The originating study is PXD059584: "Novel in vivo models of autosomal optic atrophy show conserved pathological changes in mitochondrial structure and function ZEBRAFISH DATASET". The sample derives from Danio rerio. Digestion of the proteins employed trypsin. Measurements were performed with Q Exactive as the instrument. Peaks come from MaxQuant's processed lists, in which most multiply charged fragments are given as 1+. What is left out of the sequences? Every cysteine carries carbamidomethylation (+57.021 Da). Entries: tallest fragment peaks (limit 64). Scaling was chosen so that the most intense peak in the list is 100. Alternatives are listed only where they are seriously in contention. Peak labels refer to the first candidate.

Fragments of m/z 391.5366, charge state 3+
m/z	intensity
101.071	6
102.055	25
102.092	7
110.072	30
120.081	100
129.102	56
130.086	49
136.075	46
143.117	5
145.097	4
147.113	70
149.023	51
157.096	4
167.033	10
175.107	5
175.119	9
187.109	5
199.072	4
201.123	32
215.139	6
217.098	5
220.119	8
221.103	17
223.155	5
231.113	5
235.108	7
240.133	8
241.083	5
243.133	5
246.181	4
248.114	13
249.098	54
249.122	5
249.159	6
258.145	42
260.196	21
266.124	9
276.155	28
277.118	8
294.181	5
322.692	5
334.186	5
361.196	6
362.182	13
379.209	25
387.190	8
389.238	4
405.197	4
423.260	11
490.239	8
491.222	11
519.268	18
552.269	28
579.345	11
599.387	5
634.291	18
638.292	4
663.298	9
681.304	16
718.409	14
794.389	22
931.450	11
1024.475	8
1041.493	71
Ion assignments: 101.07 -> imm Q; 102.06 -> imm E; 110.07 -> imm H; 120.08 -> imm F; 129.10 -> y1-H2O; 130.09 -> y1-NH3; 147.11 -> y1; 215.14 -> internal-IE-CO; 243.13 -> internal-IE; 249.12 -> internal-EF-CO; 258.15 -> y2-H2O; 266.12 -> internal-QH; 276.16 -> y2; 277.12 -> internal-EF; 361.20 -> b3-H2O; 362.18 -> b3-NH3; 379.21 -> b3; 387.19 -> y3-H2O; 405.20 -> y3; 552.27 -> y4; 663.30 -> y5-H2O; 681.30 -> y5; 794.39 -> y6; 931.45 -> y7; 1041.49 -> y8-H2O
Suggested sequence: LQHIEFEEK
Conf.: 0.99
Elemental formula: C53H81N13O17
Error: +0.5 ppm
Intensity explained: 58%
Cleavages seen: 7 of 8
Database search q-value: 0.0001
Neutral mass: 1171.588 Da